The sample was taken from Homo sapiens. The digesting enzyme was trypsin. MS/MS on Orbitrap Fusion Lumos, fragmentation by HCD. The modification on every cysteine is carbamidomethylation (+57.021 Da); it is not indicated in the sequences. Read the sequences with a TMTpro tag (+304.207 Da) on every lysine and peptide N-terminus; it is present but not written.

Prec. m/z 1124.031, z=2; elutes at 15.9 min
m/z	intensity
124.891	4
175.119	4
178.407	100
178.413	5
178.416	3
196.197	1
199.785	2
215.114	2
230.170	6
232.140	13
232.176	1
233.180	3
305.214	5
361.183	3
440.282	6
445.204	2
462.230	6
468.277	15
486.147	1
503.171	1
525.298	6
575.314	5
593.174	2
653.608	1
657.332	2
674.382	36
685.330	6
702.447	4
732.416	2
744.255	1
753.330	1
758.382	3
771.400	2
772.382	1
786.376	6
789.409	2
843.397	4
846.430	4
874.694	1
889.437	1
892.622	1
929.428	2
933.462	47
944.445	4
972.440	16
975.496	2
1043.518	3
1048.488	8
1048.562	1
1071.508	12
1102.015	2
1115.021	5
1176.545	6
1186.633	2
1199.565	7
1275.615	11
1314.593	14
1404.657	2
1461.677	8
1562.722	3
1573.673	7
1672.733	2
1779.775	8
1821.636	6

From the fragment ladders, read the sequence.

The neutral mass is 2246.047 Da for the 2+ precursor at m/z 1124.031.

y ions read from the C-terminal end; the starting point is water plus a proton (19.018):
y1 175.119: +156.101 = R
y2 232.140: +57.021 = G
y3 361.183: +129.043 = E
y4 462.230: +101.047 = T
y5 575.314: +113.084 = L/I
y6 674.382: +99.068 = V
y7 789.409: +115.027 = D
y8 846.430: +57.021 = G
y9 933.462: +87.032 = S
y10 1048.488: +115.026 = D
y11 1176.545: +128.057 = Q
y12 1275.615: +99.070 = V
y13 1404.657: +129.042 = E
y14 1461.677: +57.020 = G
y15 1562.722: +101.045 = T
y17 1779.775: +217.053 = a gap that could be C(+57.02) + G
Final y -> MH+: 467.28 = Y with the terminal +304.21

Reading from the N-terminal end, the b series starts at a proton (1.007):
b1 468.277: +467.270 = Y with the terminal +304.21
b2 525.298: +57.021 = G
b3 685.330: +160.032 = C(+57.02)
b4 786.376: +101.046 = T
b5 843.397: +57.021 = G
b6 972.440: +129.043 = E
b7 1071.508: +99.068 = V
b8 1199.565: +128.057 = Q
b9 1314.593: +115.028 = D
b(n) 1573.673: +259.080 = a gap that could be C(+57.02) + V, or M + Q
b(n) 1672.733: +99.060 = V

The matched peptide is YGCTGEVQDSGDVITEGR, calculated mass 2246.045 Da. The mass differences alone cannot distinguish L from I.

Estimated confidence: 99%
Matched peaks:
175.119: y1
232.140: y2
361.183: y3
462.230: y4
575.314: y5
674.382: y6
789.409: y7
846.430: y8
933.462: y9
1048.488: y10
1176.545: y11
1275.615: y12
1404.657: y13
1461.677: y14
1562.722: y15
1779.775: y17
468.277: b1
525.298: b2
685.330: b3
786.376: b4
843.397: b5
972.440: b6
1071.508: b7
1199.565: b8
1314.593: b9
1573.673: b12
1672.733: b13
215.114: y2-NH3
445.204: y4-NH3
771.400: y7-H2O
772.382: y7-NH3
440.282: a1
657.332: a3
758.382: a4
944.445: a6
1043.518: a7
1115.021: parent-H2O^2
305.214: whole tag